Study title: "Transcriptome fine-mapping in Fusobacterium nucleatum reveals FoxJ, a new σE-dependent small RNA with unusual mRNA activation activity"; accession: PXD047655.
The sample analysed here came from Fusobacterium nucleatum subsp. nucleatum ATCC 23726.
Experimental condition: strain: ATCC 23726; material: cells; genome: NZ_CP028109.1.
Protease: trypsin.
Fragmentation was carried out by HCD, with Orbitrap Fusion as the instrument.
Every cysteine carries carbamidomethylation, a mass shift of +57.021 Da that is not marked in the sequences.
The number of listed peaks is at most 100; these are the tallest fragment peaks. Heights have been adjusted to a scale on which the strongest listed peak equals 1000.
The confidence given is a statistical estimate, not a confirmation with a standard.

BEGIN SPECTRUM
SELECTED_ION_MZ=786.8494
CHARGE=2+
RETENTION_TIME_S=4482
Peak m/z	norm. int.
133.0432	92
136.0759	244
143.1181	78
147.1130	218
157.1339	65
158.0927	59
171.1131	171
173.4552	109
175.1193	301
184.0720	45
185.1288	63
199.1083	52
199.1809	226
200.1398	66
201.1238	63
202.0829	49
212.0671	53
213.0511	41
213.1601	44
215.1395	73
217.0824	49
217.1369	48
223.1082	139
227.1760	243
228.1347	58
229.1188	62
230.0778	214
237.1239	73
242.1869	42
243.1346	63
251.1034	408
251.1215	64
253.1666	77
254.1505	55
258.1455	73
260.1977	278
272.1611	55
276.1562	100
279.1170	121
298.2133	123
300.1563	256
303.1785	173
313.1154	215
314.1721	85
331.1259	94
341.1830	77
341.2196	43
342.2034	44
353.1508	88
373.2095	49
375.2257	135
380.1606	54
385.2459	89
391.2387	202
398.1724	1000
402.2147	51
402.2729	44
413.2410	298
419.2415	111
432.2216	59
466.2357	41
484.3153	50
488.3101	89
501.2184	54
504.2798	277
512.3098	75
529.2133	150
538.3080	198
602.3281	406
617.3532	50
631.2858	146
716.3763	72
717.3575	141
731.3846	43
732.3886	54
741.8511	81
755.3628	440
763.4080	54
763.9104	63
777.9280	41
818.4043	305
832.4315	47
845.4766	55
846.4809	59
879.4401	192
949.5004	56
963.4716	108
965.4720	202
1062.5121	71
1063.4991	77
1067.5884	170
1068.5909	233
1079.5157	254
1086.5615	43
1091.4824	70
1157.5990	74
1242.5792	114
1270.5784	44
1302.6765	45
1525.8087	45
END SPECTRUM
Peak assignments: imm Y = 136.08 | y1-NH3 = 158.09 | y1 = 175.12 | a2 = 202.08 | b2-H2O = 212.07 | b2-NH3 = 213.05 | b2 = 230.08 | internal GLE = 300.16 | y2 = 303.18 | b3-H2O = 313.12 | b3 = 331.13 | y3 = 432.22 | y5 = 602.33 | y6 = 717.36 | y7 = 818.40 | y8 = 965.47 | y9 = 1079.52 | y10 = 1242.58
Proposed peptides:
  NDTYNFTDGLEQR, 99%
Calculated monoisotopic mass: 1571.6852 Da
Explained intensity: 26%
Bond coverage: 10 of 12
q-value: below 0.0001
From protein: Autotransporter domain-containing protein (HMPREF0397_1624, D5REI9)
Protein positions: 1938-1950
Species: Fusobacterium nucleatum
Observed mass: 1571.684 Da
Probable second peptide in the scan: IRENNVIIDISER/2 at m/z 785.93, with y4 = 504.28 | y6 = 732.39 | y7 = 845.48 | b9 = 1067.59